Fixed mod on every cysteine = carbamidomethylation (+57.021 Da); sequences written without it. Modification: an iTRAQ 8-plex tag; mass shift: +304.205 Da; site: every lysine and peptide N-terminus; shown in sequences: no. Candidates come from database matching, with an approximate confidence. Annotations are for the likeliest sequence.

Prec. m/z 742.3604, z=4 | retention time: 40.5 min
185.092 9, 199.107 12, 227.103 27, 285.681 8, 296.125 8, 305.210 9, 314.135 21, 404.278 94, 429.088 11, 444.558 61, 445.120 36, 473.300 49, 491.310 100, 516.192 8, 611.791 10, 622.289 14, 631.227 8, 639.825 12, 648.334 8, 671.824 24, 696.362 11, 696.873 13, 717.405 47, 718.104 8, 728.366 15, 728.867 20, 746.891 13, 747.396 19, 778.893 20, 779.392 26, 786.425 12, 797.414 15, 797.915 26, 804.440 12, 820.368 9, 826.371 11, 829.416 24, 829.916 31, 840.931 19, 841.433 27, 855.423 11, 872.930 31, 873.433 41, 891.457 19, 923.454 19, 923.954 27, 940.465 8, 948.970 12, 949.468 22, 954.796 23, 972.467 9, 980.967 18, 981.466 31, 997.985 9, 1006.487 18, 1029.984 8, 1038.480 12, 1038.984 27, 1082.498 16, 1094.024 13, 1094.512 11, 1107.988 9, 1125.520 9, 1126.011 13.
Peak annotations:
y6	648.334
y10^2	622.289
y11^2	671.824
y12^2	728.366
y13^2	778.893
y14^2	829.416
y15^2	872.930
y16^2	923.454
y17^2	980.967
y18^2	1038.480
y20^2	1125.520
b1	404.278
b2	491.310
b4	717.405
b5	804.440
b7	1006.487
y11-CH4SO^2	639.825
y12-CH4SO^2	696.362
y13-CH4SO^2	746.891
y14-CH4SO^2	797.414
y15-CH4SO^2	840.931
y16-CH4SO^2	891.457
y17-CH4SO^2	948.970
y17-NH3^2	972.467
b2-H2O	473.300
b5-H2O	786.425
SP internal	185.092
PE-CO internal	199.107
PE internal	227.103
SPE-H2O internal	296.125
SPE internal	314.135
PESSD internal	516.192
PESSDD internal	631.227
intact tag	305.210
y12-CH4SO^2 M+1	696.873
y12^2 M+1	728.867
y13-CH4SO^2 M+1	747.396
y13^2 M+1	779.392
y14-CH4SO^2 M+1	797.915
y14^2 M+1	829.916
y15-CH4SO^2 M+1	841.433
y15^2 M+1	873.433
y16^2 M+1	923.954
y17-CH4SO^2 M+1	949.468
y17^2 M+1	981.466
y18^2 M+1	1038.984
y20^2 M+1	1126.011
Match: VSPESSDDTSTTIVYRM(+15.99)ESLGERS
ID confidence: 99%
Molecular formula: C115[13C]7H200N33[15N]O49S; Calculated mass: 2965.4129 Da; Precursor error: -0.1 ppm; Backbone bonds with an ion: 14 of 23; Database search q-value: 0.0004

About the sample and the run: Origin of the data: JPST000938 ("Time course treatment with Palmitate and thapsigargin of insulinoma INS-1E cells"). The sample was sourced from Rattus rattus. Sample conditions: material: INS-1E insulinoma cells; strain: INS-1E. For digestion, trypsin was used. The mass spectrometer used was LTQ Orbitrap Velos, with HCD as the fragmentation method.